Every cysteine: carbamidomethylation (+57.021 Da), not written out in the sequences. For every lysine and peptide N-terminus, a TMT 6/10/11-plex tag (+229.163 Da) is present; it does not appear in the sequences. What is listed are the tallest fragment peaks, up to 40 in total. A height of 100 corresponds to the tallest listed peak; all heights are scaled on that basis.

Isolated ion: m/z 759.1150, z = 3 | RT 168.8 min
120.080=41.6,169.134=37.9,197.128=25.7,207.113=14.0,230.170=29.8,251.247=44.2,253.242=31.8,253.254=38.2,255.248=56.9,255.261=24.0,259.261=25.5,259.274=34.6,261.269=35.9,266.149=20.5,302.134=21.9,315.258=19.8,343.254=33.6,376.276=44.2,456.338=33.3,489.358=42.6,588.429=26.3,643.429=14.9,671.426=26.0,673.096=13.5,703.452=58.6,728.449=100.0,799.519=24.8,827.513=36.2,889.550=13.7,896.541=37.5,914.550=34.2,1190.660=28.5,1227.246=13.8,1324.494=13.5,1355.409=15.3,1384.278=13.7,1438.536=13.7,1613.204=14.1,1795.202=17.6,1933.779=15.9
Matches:
1. IISQGVSFEPVSVDVLK | almost certain
Monoisotopic mass: 2274.3241 Da
Error: -0.4 ppm
Explained intensity: 62%
Bond coverage: 12 of 16
Source protein: Actin-interacting protein 1 (MGAL_10B076930, A0A8B6HDB4)
Identified fragments: 376.276 (y1); 489.358 (y2); 588.429 (y3); 703.452 (y4); 889.550 (y6); 343.254 (b1); 456.338 (b2); 671.426 (b4); 728.449 (b5); 827.513 (b6); 914.550 (b7); 1190.660 (b9); 896.541 (b7-H2O); 315.258 (a1); 643.429 (a4); 799.519 (a6); 169.134 (int. PV-CO); 197.128 (int. PV); 302.134 (int. SVD); 120.080 (imm. F); 230.170 (whole tag)

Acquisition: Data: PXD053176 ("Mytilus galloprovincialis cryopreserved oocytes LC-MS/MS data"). Taxonomy: Mytilus galloprovincialis. Experimental condition: material: oocytes; multiplexed conditions: seawater control, DMSO 1.5 M, ethylene glycol 1.5 M, each cryoprotectant with flash freezing or monitored slow freezing; fraction: 6. Digestion: trypsin. What were the spectra measured on? LTQ Orbitrap Elite.